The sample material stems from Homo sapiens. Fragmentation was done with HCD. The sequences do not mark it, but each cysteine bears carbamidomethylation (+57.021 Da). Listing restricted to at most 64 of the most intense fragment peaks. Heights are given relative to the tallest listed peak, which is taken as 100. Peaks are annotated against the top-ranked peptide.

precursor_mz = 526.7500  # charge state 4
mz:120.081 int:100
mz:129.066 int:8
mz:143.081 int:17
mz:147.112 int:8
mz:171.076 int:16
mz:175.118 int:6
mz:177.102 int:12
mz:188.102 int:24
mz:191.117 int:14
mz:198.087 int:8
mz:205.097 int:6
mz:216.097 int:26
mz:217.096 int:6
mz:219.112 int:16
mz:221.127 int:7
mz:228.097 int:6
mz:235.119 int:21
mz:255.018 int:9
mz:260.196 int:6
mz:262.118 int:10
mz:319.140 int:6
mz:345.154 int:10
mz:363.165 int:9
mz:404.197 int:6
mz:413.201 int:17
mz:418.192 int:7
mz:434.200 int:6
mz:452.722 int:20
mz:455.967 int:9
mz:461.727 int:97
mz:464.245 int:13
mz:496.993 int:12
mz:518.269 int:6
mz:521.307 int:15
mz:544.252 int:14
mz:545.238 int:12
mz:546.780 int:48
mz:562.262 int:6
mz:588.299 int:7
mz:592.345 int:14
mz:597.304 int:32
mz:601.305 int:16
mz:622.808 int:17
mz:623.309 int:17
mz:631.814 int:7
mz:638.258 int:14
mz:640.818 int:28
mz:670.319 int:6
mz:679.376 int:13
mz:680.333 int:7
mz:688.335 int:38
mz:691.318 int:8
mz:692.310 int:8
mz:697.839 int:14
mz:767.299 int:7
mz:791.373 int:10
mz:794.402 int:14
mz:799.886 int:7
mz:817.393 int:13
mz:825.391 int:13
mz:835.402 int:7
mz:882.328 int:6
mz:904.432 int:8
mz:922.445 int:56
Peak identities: 175.12 y1 +R | 464.25 y4 +STT | 601.31 y5 +H | 688.34 y6 +S | 825.39 y7 +H | 413.20 y7++ | 922.45 y8 +P | 461.73 y8++ | 518.27 y9++ +L | 546.78 y10++ +G | 597.30 y11++ +T | 640.82 y12++ +S | 697.84 y13++ +N | 799.89 y15++ +GF | 835.40 y16++ +A | 216.10 b2 +NT | 363.17 b3 +F | 434.20 b4 +A | 562.26 b6 +AG | 670.32 y6-H2O | 404.20 y7-H2O++ | 904.43 y8-H2O | 452.72 y8-H2O++ | 588.30 y11-H2O++ | 631.81 y12-H2O++ | 791.37 y15-NH3++ | 198.09 b2-H2O | 345.15 b3-H2O | 544.25 b6-H2O | 545.24 b6-NH3 | 691.32 b7-H2O | 188.10 a2 | 129.07 internal-AG | 143.08 internal-AA | 177.10 internal-GF-CO | 191.12 internal-FA-CO | 205.10 internal-GF | 219.11 internal-FA | 235.12 internal-PH | 262.12 internal-FN | 319.14 internal-GFN | 120.08 immonium F
Assignment: NTFAAGFNSTGLPHSHSTTR as its M+1 isotope (85%)
PTMs: none | Formula: C90H135N29O30 | Species: Homo sapiens | Observed mass: 2102.971 Da (M+1 peak)